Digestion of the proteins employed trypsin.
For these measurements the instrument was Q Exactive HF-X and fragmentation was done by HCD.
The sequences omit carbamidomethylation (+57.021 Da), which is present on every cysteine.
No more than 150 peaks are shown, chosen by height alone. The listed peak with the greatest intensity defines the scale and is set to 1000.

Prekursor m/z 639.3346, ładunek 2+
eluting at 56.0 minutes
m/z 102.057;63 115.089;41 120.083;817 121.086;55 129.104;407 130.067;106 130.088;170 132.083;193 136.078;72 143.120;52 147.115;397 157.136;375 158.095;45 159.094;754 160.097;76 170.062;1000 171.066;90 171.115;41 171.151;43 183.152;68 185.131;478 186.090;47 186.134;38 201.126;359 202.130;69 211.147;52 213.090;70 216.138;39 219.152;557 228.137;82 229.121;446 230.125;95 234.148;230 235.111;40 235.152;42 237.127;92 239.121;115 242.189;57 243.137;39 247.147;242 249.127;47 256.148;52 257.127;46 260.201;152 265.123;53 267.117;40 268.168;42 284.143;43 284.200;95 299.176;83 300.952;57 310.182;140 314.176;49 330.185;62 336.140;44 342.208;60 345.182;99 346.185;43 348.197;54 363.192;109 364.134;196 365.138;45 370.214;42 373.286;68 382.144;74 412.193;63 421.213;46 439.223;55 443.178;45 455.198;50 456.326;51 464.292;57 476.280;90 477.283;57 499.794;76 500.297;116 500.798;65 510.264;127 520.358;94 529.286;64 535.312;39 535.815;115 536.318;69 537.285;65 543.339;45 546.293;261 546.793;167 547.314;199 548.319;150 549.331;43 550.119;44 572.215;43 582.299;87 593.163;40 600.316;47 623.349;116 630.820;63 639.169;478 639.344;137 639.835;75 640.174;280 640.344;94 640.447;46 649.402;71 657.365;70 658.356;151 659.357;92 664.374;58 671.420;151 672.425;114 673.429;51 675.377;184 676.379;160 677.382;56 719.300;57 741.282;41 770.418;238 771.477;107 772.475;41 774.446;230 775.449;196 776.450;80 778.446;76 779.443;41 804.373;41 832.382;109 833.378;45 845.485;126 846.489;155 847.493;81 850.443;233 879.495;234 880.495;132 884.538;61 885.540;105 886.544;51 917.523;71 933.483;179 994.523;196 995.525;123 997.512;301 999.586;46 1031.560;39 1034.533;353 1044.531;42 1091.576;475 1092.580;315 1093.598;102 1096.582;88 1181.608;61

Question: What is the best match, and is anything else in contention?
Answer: WPDTEEFLIK, 99%

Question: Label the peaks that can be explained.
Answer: y1 = 147.115, y2 = 260.201, y3 = 373.286, y4 = 520.358, y5 = 649.402, y6 = 778.446, y7 = 879.495, y8 = 994.523, y9 = 1091.576, y9 2+ = 546.293, b2 = 284.143, y1-H2O = 129.104, y1-NH3 = 130.088, y2-H2O = 242.189, y9-H2O 2+ = 537.285, a2 = 256.148, prec-NH3 2+ = 630.820, internal PDTEEF = 719.300, E immonium = 102.057, F immonium = 120.083, W immonium = 159.094, F immonium iso1 = 121.086, W immonium iso1 = 160.097, y9 2+ iso1 = 546.793, y6 iso1 = 779.443, y7 iso1 = 880.495, y8 iso1 = 995.525, y9 iso1 = 1092.580